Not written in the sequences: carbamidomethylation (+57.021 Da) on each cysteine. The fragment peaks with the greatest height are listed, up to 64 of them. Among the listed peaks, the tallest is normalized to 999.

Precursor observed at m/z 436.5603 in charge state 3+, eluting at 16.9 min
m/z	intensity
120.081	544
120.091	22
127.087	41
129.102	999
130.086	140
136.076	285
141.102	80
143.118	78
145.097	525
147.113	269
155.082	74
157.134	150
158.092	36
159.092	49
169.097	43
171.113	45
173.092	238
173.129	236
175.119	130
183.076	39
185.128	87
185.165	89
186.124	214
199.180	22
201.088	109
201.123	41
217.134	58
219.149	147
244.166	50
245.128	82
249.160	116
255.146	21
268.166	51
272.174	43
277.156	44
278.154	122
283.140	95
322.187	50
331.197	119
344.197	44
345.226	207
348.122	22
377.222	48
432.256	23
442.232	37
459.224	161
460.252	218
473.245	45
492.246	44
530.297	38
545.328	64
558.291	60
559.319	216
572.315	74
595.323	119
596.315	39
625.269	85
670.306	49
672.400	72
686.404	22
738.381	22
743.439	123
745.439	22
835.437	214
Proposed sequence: TADGKPFVDVMK [secure]
Precursor mass error: -0.0 ppm | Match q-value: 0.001 | Order taken from the database: T1-A2, D3-K5, F7-V8
Annotated peaks:
120.081	544	Imm-F
120.091	22	?
127.087	41	?
129.102	999	y1-H2O
130.086	140	y1-NH3
136.076	285	?
141.102	80	?
143.118	78	?
145.097	525	a2
147.113	269	y1
155.082	74	b2-H2O
157.134	150	?
158.092	36	?
159.092	49	?
169.097	43	?
171.113	45	?
173.092	238	b2
173.129	236	?
175.119	130	?
183.076	39	?
185.128	87	?
185.165	89	?
186.124	214	?
199.180	22	?
201.088	109	?
201.123	41	?
217.134	58	?
219.149	147	?
244.166	50	?
245.128	82	?
249.160	116	?
255.146	21	?
268.166	51	?
272.174	43	?
277.156	44	?
278.154	122	y2
283.140	95	?
322.187	50	?
331.197	119	?
344.197	44	int. PFV
345.226	207	?
348.122	22	?
377.222	48	y3
432.256	23	?
442.232	37	?
459.224	161	int. PFVD
460.252	218	?
473.245	45	?
492.246	44	y4
530.297	38	?
545.328	64	?
558.291	60	int. PFVDV
559.319	216	?
572.315	74	?
595.323	119	?
596.315	39	?
625.269	85	?
670.306	49	?
672.400	72	?
686.404	22	?
738.381	22	y6
743.439	123	?
745.439	22	?
835.437	214	y7

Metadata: Digested with trypsin. Mass spectrometer used: Q Exactive.